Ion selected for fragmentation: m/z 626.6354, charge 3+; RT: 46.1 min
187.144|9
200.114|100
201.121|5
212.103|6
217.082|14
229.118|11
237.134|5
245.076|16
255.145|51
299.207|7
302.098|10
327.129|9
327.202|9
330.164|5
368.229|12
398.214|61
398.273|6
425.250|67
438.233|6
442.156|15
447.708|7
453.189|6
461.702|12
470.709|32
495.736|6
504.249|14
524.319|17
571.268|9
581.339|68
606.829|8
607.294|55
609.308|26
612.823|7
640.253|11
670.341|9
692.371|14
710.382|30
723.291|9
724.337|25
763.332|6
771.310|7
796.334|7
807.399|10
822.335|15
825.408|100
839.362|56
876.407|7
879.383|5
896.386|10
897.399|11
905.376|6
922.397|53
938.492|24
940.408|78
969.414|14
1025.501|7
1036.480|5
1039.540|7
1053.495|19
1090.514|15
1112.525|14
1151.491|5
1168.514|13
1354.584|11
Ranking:
1) [Carbamyl]-RPTPNDDTLDEGVGLVH [confident]
Error: -3.8 ppm; Explained intensity: 80%; Protein's organism: Homo sapiens; Residues the ladder does not order: P2-T3, P4-N5, V16-H17
Assignments: {"b1": 200.114, "internal LD-CO": 201.121, "internal PN": 212.103, "internal DT": 217.082, "internal LD": 229.118, "y2-H2O": 237.134, "internal DE": 245.076, "y2": 255.145, "internal DEG": 302.098, "internal PND": 327.129, "internal GVGL": 327.202, "internal DTL": 330.164, "y3": 368.229, "b3": 398.214, "y4": 425.250, "internal PNDD": 442.156, "b8-H2O(2+)": 461.702, "b8(2+)": 470.709, "y5": 524.319, "y6": 581.339, "b5": 609.308, "internal PTPNDD": 640.253, "y7-H2O": 692.371, "y7": 710.382, "b6": 724.337, "y8-H2O": 807.399, "b7-NH3": 822.335, "y8": 825.408, "b7": 839.362, "b8-H2O": 922.397, "y9": 938.492, "b8": 940.408, "a9": 1025.501, "y10": 1039.540, "b9": 1053.495, "b10-NH3": 1151.491, "b10": 1168.514, "b12": 1354.584}

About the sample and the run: The sample originates from Homo sapiens. Precursor fragmentation: HCD.